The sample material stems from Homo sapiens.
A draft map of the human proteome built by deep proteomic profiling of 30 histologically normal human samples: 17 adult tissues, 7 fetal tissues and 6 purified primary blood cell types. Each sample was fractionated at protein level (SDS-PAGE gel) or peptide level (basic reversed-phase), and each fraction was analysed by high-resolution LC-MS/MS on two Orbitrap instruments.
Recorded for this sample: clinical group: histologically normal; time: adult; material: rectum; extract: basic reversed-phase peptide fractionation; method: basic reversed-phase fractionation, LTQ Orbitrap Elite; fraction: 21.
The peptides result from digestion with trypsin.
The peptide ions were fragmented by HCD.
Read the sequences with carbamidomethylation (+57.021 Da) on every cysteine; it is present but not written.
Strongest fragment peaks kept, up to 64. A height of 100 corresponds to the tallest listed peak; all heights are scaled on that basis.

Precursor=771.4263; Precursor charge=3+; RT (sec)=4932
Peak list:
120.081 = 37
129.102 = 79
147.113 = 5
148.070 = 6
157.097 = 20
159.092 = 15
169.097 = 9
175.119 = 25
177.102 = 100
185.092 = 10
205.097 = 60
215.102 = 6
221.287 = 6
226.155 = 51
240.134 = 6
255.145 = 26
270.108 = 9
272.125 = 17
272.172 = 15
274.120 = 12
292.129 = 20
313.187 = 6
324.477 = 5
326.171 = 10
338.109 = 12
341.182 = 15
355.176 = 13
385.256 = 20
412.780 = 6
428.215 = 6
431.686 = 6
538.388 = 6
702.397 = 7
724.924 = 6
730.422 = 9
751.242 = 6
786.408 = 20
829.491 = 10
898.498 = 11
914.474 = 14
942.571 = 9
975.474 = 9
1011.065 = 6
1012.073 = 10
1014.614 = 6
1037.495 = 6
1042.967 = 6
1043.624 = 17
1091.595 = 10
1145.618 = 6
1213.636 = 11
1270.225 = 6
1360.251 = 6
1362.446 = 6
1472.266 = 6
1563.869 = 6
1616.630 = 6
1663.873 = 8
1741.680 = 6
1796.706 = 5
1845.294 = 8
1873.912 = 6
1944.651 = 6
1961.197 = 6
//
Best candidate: GFSPKDVLVRWLQGSQELPR 90%
Modifications: none
Calculated mass: 2311.2437 Da
Explained intensity: 57%
Backbone bonds with an ion: 9 of 19
Precursor neutral mass: 2311.257 Da
Annotation: imm F 120.081 | internal SP-CO 157.097 | imm W 159.092 | y1 175.119 | a2 177.102 | internal SP 185.092 | b2 205.097 | internal DV 215.102 | internal PK 226.155 | y2-NH3 255.145 | y2 272.172 | b3-H2O 274.120 | b3 292.129 | internal SPK 313.187 | internal PKD 341.182 | y3 385.256 | internal SPKD 428.215 | y7 786.408 | y15^2 898.498 | y8 914.474 | y17^2 1011.065 | y10 1213.636 | y13-H2O 1563.869